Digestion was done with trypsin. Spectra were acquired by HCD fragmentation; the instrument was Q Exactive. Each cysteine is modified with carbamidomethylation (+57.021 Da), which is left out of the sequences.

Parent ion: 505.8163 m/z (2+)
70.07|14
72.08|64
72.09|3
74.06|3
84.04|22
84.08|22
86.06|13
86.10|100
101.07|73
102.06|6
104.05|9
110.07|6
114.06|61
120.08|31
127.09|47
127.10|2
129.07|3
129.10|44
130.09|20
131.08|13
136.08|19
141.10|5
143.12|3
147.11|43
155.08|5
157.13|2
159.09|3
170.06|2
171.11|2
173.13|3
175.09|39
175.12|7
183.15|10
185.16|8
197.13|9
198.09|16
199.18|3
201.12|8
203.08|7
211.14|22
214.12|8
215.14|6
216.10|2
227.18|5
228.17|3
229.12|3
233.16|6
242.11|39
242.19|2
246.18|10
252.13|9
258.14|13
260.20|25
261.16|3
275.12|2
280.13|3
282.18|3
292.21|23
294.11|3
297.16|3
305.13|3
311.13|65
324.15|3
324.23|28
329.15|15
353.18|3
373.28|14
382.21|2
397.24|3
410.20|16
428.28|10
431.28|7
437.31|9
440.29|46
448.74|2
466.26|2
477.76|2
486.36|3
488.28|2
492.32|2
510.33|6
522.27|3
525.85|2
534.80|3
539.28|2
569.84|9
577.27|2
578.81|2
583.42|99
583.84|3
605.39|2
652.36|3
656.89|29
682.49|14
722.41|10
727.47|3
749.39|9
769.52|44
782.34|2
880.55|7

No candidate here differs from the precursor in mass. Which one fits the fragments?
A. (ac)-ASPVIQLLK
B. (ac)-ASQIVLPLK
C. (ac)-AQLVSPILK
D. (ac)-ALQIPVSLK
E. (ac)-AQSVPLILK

(ac)-AQSVPLILK (E). b and y ion matches: 4 for A, 5 for B, 6 for C, 3 for D and 11 for E.

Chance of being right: 0.99
Annotated peaks:
- P immonium, 70.07
- V immonium, 72.08
- Q-NH3 immonium, 84.04
- K-NH3 immonium, 84.08
- a1, 86.06
- L/I immonium, 86.10
- Q immonium, 101.07
- b1, 114.06
- y1-H2O, 129.10
- y1-NH3, 130.09
- y1, 147.11
- int(PL-CO), 183.15
- int(VP), 197.13
- int(QS-H2O), 198.09
- int(LI-CO), 199.18
- int(PL), 211.14
- a2, 214.12
- int(QS), 216.10
- int(LI), 227.18
- b2, 242.11
- y2-H2O, 242.19
- y2, 260.20
- y5++, 292.21
- b3-H2O, 311.13
- int(PLI), 324.23
- b3, 329.15
- y3, 373.28
- int(SVPL), 397.24
- b4-H2O, 410.20
- int(PLIL), 437.31
- y8-H2O++, 440.29
- y4, 486.36
- y5, 583.42
- y6, 682.49
- y7, 769.52
- y8-NH3, 880.55